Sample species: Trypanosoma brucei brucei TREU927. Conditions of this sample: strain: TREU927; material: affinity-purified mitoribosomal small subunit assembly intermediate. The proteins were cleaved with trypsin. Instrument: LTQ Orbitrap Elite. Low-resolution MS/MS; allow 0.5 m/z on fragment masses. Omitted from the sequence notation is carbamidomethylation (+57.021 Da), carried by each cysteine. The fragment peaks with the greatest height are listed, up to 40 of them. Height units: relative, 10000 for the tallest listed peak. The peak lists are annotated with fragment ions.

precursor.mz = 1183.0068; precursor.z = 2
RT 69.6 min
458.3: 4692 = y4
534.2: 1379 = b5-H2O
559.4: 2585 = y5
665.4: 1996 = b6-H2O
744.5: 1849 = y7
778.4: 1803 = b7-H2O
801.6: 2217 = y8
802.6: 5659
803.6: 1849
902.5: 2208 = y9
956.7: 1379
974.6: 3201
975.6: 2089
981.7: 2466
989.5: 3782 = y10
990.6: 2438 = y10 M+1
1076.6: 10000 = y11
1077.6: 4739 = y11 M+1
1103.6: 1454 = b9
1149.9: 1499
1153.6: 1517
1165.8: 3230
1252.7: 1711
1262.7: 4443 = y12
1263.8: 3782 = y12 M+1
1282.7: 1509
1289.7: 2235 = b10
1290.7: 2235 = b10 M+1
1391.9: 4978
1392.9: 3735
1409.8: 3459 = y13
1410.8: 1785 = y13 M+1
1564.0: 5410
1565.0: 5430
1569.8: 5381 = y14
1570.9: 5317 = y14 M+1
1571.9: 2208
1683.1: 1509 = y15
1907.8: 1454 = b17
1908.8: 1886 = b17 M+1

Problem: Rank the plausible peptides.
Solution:
1. SAYDDMICFWSSTGGQTPDVK	0.99

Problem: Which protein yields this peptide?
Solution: Choline dehydrogenase, putative (Tb10.70.7840, Q38CJ1), residues 338 to 358.